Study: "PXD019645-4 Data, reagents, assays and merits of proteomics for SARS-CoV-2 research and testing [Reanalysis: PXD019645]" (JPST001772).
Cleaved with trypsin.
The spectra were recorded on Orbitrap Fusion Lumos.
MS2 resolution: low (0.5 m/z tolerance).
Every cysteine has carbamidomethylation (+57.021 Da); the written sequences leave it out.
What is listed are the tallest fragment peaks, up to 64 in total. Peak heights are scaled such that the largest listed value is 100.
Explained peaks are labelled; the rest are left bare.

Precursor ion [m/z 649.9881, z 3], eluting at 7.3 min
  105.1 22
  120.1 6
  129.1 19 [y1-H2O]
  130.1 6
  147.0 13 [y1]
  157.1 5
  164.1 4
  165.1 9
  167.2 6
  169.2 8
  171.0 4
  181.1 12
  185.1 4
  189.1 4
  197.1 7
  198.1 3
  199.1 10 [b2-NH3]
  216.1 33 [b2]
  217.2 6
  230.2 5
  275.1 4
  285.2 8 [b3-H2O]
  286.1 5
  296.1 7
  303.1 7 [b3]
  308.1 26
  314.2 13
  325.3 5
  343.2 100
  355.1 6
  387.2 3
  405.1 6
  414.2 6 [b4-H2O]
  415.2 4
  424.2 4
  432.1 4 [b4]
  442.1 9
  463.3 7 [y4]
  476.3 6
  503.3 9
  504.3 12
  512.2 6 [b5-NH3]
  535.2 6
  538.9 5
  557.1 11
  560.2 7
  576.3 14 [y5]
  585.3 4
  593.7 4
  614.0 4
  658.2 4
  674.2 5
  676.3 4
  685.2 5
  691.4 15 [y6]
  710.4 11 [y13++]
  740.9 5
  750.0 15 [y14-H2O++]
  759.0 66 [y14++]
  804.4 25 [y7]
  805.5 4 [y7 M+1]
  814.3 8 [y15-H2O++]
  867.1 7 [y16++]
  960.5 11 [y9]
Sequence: SQSEPSEQDGVLDLSTKK [99%]
Order not shown by the fragments: S1-Q2, S6-D9, G10-V11, S15-K17